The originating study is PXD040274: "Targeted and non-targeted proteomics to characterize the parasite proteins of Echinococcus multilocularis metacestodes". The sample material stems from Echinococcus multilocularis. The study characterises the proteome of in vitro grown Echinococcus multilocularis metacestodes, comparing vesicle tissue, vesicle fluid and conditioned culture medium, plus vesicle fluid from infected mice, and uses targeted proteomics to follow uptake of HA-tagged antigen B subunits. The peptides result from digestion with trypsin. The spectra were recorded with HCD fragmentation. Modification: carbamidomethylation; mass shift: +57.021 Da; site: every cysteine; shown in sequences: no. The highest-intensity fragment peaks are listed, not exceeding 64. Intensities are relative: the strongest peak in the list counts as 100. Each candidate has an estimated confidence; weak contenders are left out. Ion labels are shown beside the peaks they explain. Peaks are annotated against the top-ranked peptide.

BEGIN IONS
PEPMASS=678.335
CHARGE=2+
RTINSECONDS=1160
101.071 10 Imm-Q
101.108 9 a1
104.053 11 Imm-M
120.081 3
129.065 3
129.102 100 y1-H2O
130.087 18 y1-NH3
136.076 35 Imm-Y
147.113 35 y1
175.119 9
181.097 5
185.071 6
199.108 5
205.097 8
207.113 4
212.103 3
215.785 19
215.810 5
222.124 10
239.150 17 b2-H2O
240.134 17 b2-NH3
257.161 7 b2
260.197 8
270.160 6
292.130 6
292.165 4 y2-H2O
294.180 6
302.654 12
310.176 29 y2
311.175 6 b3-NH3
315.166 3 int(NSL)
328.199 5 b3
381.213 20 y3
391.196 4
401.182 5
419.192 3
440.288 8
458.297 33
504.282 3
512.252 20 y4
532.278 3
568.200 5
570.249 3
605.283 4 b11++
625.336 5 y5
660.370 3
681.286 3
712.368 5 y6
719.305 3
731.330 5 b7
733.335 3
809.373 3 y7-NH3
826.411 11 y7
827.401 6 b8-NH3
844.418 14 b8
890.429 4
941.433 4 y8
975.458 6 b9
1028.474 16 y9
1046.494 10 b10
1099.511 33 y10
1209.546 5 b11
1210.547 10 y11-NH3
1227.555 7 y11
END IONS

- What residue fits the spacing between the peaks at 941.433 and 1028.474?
  That is a gap of 87.041, so it matches serine (S) (residue mass 87.032).

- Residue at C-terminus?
  Lysine, i.e. K.

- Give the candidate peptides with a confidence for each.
  KQASDNSLMAYK
Probability: 99%

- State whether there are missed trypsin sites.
  It contains 1, located after K1.

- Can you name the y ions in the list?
  y1, y2, y3, y4, y5, y6, y7, y8, y9, y10 and y11.

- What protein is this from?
  14-3-3 protein (EmuJ_001192500, A0A068Y0R4), residues 142 to 153.

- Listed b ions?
  b2, b3, b7, b8, b9, b10 and b11.